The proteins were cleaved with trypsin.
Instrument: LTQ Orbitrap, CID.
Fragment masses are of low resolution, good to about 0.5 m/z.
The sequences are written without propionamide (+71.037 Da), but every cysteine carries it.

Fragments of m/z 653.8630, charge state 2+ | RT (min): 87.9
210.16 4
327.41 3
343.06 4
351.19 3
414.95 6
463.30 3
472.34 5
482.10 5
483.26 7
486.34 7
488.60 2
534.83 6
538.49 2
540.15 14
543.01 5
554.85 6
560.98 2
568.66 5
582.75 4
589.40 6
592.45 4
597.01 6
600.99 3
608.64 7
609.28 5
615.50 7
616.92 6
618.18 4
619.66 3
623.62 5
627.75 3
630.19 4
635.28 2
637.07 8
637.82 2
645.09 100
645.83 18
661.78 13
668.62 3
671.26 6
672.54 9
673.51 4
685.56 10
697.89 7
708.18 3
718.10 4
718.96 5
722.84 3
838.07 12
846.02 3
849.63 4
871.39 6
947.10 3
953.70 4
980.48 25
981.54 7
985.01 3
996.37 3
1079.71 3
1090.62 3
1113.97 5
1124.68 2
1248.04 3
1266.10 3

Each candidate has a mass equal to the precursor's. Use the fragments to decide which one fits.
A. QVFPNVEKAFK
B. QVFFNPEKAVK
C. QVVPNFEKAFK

The answer is QVVPNFEKAFK, option C. b and y ions with a match: 5 for A, 4 for B and 7 for C.

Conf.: 95%
Peaks accounted for:
210.16 → b2-H2O
538.49 → b5
540.15 → y9^2
645.09 → parent-H2O^2
645.83 → parent-NH3^2
685.56 → b6
980.48 → y8
981.54 → y8 M+1
1079.71 → y9